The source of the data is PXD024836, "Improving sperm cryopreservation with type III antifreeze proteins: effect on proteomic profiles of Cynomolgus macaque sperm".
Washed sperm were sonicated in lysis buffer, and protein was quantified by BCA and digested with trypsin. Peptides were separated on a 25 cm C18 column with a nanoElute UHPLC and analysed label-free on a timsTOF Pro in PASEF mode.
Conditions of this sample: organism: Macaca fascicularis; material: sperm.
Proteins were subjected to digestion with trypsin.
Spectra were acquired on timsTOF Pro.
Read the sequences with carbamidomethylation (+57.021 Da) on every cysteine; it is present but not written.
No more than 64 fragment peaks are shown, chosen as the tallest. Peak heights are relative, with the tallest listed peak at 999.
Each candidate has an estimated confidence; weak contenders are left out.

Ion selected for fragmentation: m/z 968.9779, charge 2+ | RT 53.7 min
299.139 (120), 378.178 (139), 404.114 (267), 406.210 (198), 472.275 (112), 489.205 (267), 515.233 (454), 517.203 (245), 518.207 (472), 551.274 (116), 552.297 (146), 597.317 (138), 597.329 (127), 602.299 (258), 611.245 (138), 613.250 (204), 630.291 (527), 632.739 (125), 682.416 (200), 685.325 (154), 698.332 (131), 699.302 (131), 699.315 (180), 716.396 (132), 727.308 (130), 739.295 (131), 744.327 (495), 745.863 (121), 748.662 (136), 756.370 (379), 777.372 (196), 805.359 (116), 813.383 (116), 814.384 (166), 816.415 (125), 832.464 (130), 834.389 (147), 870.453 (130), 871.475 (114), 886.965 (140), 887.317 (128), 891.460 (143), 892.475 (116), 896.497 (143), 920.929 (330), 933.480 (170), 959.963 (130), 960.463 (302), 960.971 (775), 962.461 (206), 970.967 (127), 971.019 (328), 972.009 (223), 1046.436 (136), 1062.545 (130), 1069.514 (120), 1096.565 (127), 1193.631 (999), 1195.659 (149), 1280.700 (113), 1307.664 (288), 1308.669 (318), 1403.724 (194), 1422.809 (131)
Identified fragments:
  378.178 y3 +CAK
  515.233 y4 +H
  685.325 y6 +GI
  756.370 y7 +A
  1096.565 y10 +NLL
  1193.631 y11 +P
  597.329 y11(2+)
  1307.664 y12 +N
  404.114 b3 +CQD
  517.203 b4 +L
  630.291 b5 +L
  744.327 b6 +N
  1403.724 y13-NH3
  816.415 y15-NH3(2+)
  613.250 b5-NH3
  727.308 b6-NH3
  489.205 a4
  959.963 parent-H2O(2+)
  960.463 parent-NH3(2+)
  1308.669 y12 iso1
Match: CQDLLNPNLLAGIHCAK
P(correct): 0.90
Other possibilities: none in contention
Modifications: only the fixed ones; Theoretical neutral mass: 1935.9659 Da; Precursor error: -12.7 ppm; Neutral mass: 1935.941 Da; Peptide ends: one end was not made by the enzyme; Order not fixed by the main ion series: C1-D3, N8-L10, G12-I13, C15-K17